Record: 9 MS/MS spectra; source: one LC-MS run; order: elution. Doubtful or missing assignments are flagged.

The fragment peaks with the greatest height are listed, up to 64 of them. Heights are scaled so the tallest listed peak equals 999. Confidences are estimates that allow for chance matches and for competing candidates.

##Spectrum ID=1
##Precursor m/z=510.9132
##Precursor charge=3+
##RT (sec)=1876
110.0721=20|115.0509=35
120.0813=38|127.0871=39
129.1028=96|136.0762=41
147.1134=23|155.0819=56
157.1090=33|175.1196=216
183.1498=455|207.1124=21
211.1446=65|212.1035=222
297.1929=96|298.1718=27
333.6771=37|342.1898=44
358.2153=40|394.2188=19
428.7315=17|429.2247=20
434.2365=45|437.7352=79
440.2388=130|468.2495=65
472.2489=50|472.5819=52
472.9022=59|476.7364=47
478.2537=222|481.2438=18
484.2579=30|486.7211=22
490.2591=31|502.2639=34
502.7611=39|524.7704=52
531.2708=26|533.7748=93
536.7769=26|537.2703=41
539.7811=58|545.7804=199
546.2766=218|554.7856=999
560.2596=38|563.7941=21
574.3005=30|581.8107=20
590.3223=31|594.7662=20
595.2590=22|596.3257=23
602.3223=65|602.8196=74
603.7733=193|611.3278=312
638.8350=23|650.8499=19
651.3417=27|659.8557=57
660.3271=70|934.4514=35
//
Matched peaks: y(10)-H3PO4(2+) (554.7856) | internal-PI-CO (183.1498) | y(11)-H3PO4(2+) (611.3278) | b(3) (212.1035) | precursor-H3PO4(3+) (478.2537) | y(1) (175.1196) | y(10)(2+) (603.7733) | y(8)-H3PO4(2+) (437.7352) | internal-PI (211.1446) | y(12)-H3PO4(2+) (659.8557) | internal-GP (155.0819) | internal-GP-CO (127.0871) | y(9)(2+) (560.2596) | imm F (120.0813) | b(2) (115.0509) | y(1)-H2O (157.1090) | y(10)-NH3(2+) (595.2590) | y(8)(2+) (486.7211) | y(10)-H2O(2+) (594.7662) | y(7)-H3PO4(2+) (394.2188)
Proposed peptide: GGPISFSSSRS(+79.97)GRR
ID confidence: outside chance
Runners-up: GGPISFSS(+79.97)SRSGRR (outside chance); GGPISFSSS(+79.97)RSGRR (outside chance)
Too few site-determining ions to place the modification firmly.
Measured neutral mass: 1529.718 Da

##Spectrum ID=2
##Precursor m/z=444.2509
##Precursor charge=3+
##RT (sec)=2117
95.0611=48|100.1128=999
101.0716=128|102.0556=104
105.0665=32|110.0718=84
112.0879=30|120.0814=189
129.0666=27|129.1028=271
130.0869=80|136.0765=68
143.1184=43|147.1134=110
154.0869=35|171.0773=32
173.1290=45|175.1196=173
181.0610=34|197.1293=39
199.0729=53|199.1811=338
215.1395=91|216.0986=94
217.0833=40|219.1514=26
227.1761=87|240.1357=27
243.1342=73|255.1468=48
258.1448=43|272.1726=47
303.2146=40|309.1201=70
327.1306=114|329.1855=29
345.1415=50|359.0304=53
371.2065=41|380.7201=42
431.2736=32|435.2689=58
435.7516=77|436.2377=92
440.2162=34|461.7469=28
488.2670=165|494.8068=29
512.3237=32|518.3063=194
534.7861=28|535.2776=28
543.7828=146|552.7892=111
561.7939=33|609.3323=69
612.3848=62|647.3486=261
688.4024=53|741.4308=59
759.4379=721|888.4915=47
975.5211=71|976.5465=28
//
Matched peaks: a(2) (199.1811) | y(5) (647.3486) | y(4) (518.3063) | y(1) (175.1196) | y(8)(2+) (488.2670) | y(9)-H2O(2+) (543.7828) | imm Q (101.0716) | internal-ESQ-H2O (327.1306) | y(9)(2+) (552.7892) | imm E (102.0556) | y(7)-NH3(2+) (436.2377) | b(2) (227.1761) | y(8) (975.5211) | y(10)(2+) (609.3323) | internal-ESQ (345.1415) | y(7) (888.4915) | y(6)(2+) (380.7201) | y(2) (303.2146) | y(3) (431.2736) | imm R-NH3 (112.0879) | internal-SQL (329.1855)
Proposed peptide: LLESQLQ(+0.98)SQKR
ID confidence: secure
Measured neutral mass: 1329.731 Da

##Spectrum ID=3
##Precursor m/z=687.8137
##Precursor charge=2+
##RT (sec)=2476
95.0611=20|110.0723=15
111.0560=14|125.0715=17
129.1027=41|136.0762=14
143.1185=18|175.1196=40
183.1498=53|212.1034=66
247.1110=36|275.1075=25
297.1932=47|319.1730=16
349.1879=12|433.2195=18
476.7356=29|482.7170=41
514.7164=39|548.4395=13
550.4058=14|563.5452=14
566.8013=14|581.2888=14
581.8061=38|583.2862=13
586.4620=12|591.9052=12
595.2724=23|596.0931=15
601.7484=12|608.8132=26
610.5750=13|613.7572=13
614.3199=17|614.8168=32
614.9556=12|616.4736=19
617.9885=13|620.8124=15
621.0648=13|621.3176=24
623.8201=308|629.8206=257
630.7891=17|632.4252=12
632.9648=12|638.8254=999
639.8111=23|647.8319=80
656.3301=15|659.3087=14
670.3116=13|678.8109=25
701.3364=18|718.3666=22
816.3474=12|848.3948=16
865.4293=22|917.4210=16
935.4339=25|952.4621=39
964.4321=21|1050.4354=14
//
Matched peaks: precursor-H3PO4(2+) (638.8254) | b(3) (212.1034) | y(1) (175.1196) | y(9)-H3PO4 (952.4621) | y(11)-H3PO4(2+) (581.8061) | y(9)-H3PO4(2+) (476.7356) | precursor-H2O(2+) (678.8109) | y(8)-H3PO4 (865.4293) | y(7)-H3PO4 (718.3666) | y(8)-H3PO4(2+) (433.2195) | y(11)(2+) (630.7891) | y(3) (319.1730) | y(9) (1050.4354) | y(12)(2+) (659.3087) | y(7) (816.3474)
Proposed peptide: GGPISFSSS(+79.97)RSGR
ID confidence: outside chance
Runners-up: GGPISFSS(+79.97)SRSGR (outside chance); GGPISFS(+79.97)SSRSGR (outside chance)
Too few site-determining ions to place the modification firmly.
Measured neutral mass: 1373.613 Da

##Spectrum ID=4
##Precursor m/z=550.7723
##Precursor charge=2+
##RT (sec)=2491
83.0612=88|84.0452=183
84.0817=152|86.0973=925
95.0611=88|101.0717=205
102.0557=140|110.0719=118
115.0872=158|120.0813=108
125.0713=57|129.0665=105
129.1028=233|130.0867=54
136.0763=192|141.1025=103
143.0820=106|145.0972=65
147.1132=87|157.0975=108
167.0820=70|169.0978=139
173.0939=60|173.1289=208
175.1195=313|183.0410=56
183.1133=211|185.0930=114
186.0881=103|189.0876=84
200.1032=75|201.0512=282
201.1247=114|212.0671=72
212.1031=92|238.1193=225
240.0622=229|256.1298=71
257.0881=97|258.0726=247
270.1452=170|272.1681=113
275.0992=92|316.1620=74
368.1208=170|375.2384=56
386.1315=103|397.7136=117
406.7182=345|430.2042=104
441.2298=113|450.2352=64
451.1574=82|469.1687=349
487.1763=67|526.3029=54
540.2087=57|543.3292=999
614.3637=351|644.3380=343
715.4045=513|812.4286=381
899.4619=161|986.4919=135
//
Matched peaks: y(5) (543.3292) | imm L/I (86.0973) | y(7) (715.4045) | y(6) (614.3637) | b(5)-H2O (469.1687) | y(1) (175.1195) | b(2) (201.0512) | b(3) (258.0726) | b(3)-H2O (240.0622) | internal-PAS-H2O (238.1193) | internal-SI-H2O (183.1133) | internal-SI-CO (173.1289) | imm Q (101.0717) | imm Q-NH3 (84.0452) | internal-TAP (270.1452) | b(4)-H2O (368.1208) | internal-AP (169.0978) | internal-SI (201.1247) | y(5)(2+) (272.1681) | internal-AP-CO (141.1025) | internal-GQ (186.0881) | b(4) (386.1315) | internal-PAS (256.1298) | b(5) (487.1763) | internal-TA-CO (145.0972) | internal-TA (173.0939) | b(6)-H2O (540.2087) | b(2)-H2O (183.0410) | y(3) (375.2384) | y(5)-NH3 (526.3029)
Proposed peptide: (+27.99)-DGGQTAPASIR
ID confidence: favoured
Measured neutral mass: 1099.530 Da

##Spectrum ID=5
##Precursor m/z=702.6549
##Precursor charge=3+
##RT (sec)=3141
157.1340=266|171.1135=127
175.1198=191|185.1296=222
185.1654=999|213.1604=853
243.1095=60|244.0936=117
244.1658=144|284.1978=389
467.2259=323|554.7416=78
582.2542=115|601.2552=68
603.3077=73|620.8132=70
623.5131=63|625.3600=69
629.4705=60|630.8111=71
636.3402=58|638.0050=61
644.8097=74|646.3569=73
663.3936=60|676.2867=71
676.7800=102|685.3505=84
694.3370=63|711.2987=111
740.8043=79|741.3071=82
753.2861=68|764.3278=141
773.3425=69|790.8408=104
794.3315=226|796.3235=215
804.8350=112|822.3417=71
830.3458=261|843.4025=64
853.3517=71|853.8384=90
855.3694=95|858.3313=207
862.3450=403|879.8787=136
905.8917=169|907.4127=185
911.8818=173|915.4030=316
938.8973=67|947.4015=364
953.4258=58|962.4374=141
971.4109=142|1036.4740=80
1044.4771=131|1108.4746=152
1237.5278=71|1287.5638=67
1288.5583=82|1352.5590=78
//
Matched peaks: a(2) (185.1654) | b(2) (213.1604) | y(13)(2+) (862.3450) | b(3) (284.1978) | y(15)(2+) (947.4015) | y(3) (467.2259) | y(15)-CH4SO(2+) (915.4030) | internal-LA-CO (157.1340) | y(13)-CH4SO(2+) (830.3458) | y(6)-CH4SO (794.3315) | internal-LA (185.1296) | y(12)-NH3(2+) (796.3235) | y(6) (858.3313) | y(1) (175.1198) | y(7)-CH4SO (907.4127) | y(14)(2+) (911.8818) | y(8) (1108.4746) | y(7) (971.4109) | y(14)-CH4SO(2+) (879.8787) | y(8)-CH4SO (1044.4771) | internal-AV (171.1135) | internal-N(+0.98)Q (244.0936) | y(4) (582.2542) | y(12)(2+) (804.8350) | y(5) (711.2987) | y(13)-NH3(2+) (853.8384) | y(11)(2+) iso1 (741.3071) | y(10)-CH4SO iso1 (1288.5583) | y(11)(2+) (740.8043) | y(8)(2+) (554.7416) | y(10)(2+) (676.2867) | y(9) (1237.5278) | y(13)-H2O(2+) (853.3517) | y(10)-CH4SO (1287.5638) | y(15)-NH3(2+) (938.8973)
Proposed peptide: VLAVN(+0.98)QENEHLM(+15.99)EDYER
ID confidence: probable
Runners-up: VLAVNQ(+0.98)ENEHLM(+15.99)EDYER (outside chance); VLAVNQEN(+0.98)EHLM(+15.99)EDYER (outside chance)
Too few site-determining ions to place the modification firmly.
Measured neutral mass: 2104.943 Da

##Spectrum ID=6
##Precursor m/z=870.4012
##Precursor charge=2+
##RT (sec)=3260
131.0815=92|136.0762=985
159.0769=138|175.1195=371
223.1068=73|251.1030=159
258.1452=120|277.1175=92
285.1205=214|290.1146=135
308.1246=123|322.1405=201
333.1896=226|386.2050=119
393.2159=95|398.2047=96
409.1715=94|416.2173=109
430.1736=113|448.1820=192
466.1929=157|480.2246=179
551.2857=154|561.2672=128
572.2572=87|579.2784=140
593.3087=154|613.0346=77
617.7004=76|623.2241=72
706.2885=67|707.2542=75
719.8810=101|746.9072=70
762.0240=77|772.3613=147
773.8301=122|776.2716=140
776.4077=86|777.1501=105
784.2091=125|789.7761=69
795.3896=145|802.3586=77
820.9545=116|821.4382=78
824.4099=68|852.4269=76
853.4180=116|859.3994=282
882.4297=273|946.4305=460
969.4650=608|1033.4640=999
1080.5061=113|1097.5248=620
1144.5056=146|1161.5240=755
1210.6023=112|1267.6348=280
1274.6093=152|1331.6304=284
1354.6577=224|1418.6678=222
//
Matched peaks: y(9) (1033.4640) | imm Y (136.0762) | y(10) (1161.5240) | y(8) (946.4305) | y(1) (175.1195) | y(12) (1331.6304) | y(7) (859.3994) | y(3) (333.1896) | y(13) (1418.6678) | b(3) (322.1405) | b(5)-H2O (448.1820) | internal-YS (251.1030) | b(5) (466.1929) | a(6) (551.2857) | y(11) (1274.6093) | y(6) (772.3613) | y(10)-NH3 (1144.5056) | b(6) (579.2784) | b(2) (159.0769) | internal-YSG-H2O (290.1146) | b(6)-H2O (561.2672) | internal-YSG (308.1246) | internal-SGL (258.1452) | internal-SGLQ (386.2050) | internal-LQSS (416.2173) | b(4) (409.1715) | a(2) (131.0815) | y(10)-H2O(2+) (572.2572) | internal-YS-CO (223.1068)
Proposed peptide: SAYSGLQSSSYLM(+31.99)SAR
ID confidence: probable
Measured neutral mass: 1738.788 Da

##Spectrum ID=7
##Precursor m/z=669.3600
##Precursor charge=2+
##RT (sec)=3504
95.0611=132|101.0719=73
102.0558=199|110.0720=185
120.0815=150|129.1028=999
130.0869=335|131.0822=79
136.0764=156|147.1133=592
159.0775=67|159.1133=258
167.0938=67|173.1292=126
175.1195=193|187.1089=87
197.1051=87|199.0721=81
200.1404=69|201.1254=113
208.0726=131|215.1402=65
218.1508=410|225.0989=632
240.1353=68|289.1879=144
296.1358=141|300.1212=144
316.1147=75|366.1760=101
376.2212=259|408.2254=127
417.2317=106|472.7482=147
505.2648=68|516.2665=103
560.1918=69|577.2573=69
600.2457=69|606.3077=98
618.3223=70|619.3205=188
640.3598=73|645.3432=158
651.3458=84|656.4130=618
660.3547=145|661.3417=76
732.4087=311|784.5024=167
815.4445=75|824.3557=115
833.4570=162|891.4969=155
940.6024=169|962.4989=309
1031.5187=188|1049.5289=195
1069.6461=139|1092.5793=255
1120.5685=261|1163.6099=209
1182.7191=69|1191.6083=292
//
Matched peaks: y(1)-H2O (129.1028) | y(1) (147.1133) | y(2) (218.1508) | y(1)-NH3 (130.0869) | b(6) (732.4087) | b(8) (962.4989) | b(11) (1191.6083) | b(10) (1120.5685) | y(4) (376.2212) | a(10) (1092.5793) | a(11) (1163.6099) | imm E (102.0558) | b(9) (1049.5289) | b(5) (619.3205) | b(9)-H2O (1031.5187) | b(7) (833.4570) | imm F (120.0815) | b(8)-H2O(2+) (472.7482) | precursor-H2O(2+) (660.3547) | y(3) (289.1879) | b(7)-H2O(2+) (408.2254) | y(2)-NH3 (201.1254) | b(7)(2+) (417.2317) | b(9)-H2O(2+) (516.2665) | y(6) (606.3077) | internal-SA-CO (131.0822) | b(7)-H2O (815.4445) | y(2)-H2O (200.1404) | y(5) (505.2648) | internal-SA (159.0775) | internal-LT (215.1402)
Proposed peptide: S(+27.99)RFTVLTESAAK
ID confidence: outside chance
Runners-up: (+27.99)-SRFTVLTESAAK (outside chance); SRFT(+27.99)VLTESAAK (outside chance)
Too few site-determining ions to place the modification firmly.
Measured neutral mass: 1336.705 Da

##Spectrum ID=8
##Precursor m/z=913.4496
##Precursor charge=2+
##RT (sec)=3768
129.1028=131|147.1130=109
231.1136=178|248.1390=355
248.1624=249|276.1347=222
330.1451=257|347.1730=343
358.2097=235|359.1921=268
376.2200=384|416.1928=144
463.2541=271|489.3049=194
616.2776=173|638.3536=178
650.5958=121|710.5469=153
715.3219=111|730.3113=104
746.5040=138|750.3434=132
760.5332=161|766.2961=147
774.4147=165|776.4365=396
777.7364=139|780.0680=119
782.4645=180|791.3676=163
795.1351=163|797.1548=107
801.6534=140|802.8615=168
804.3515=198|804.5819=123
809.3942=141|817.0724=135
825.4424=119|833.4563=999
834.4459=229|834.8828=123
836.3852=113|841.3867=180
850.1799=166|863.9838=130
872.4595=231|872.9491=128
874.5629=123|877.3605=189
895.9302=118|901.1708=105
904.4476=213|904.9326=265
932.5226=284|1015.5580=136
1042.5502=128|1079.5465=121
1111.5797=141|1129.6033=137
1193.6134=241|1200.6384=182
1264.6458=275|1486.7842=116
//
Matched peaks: y(7) (833.4563) | y(6) (776.4365) | y(3) (376.2200) | a(2) (248.1390) | b(3) (347.1730) | y(8) (932.5226) | y(11) (1264.6458) | y(3)-NH3 (359.1921) | precursor-NH3(2+) (904.9326) | b(3)-NH3 (330.1451) | y(2) (248.1624) | y(10) (1193.6134) | y(3)-H2O (358.2097) | b(2) (276.1347) | precursor-H2O(2+) (904.4476) | y(4) (489.3049) | b(8)-NH3 (877.3605) | y(11)-CH4SO (1200.6384) | b(6)-NH3 (616.2776) | b(4)-H2O (416.1928) | y(10)-CH4SO (1129.6033) | y(9)-CH4SO (1015.5580) | y(1)-H2O (129.1028) | y(9) (1079.5465) | y(1) (147.1130) | b(7)-NH3 (730.3113)
Proposed peptide: QFASQANM(+15.99)VGPW(+3.99)IQTK
ID confidence: probable
Measured neutral mass: 1824.885 Da

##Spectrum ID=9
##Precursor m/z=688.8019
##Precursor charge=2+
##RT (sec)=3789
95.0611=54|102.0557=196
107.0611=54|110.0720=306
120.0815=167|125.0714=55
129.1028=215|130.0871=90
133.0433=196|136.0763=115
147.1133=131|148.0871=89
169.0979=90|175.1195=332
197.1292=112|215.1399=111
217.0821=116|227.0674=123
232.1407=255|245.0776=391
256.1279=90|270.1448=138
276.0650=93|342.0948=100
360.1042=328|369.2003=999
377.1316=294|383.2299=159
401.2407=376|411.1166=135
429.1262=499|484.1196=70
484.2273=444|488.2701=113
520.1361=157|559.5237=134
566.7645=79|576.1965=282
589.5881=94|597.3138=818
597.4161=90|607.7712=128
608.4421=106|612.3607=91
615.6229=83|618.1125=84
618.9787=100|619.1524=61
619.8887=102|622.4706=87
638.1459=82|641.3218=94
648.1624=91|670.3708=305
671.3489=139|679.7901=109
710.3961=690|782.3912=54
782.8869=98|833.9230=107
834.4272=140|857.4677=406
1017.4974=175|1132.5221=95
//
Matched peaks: y(3) (369.2003) | y(5) (597.3138) | y(6) (710.3961) | y(4) (484.2273) | y(7) (857.4677) | b(2) (245.0776) | y(1) (175.1195) | b(3) (360.1042) | imm H (110.0720) | y(2) (232.1407) | imm E (102.0557) | imm C(cam) (133.0433) | y(8) (1017.4974) | imm F (120.0815) | b(4) (520.1361) | b(2)-H2O (227.0674) | a(2) (217.0821) | precursor-H2O(2+) (679.7901) | b(3)-H2O (342.0948) | y(9) (1132.5221) | internal-DC(+57.02) (276.0650) | y(9)(2+) (566.7645)
Proposed peptide: (+27.99)-SEDC(+57.02)FILDHGR
ID confidence: favoured
Runners-up: S(+27.99)EDC(+57.02)FILDHGR (outside chance)
Too few site-determining ions to place the modification firmly.
Measured neutral mass: 1375.589 Da

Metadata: Species in the dataset: Homo sapiens and Mus musculus. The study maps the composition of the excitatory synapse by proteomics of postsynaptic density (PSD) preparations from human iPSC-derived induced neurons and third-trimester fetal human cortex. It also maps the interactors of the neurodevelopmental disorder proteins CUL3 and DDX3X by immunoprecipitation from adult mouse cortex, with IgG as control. The peptides come from proteins digested with trypsin. Peptides were fragmented with HCD and the spectra were recorded on Q Exactive.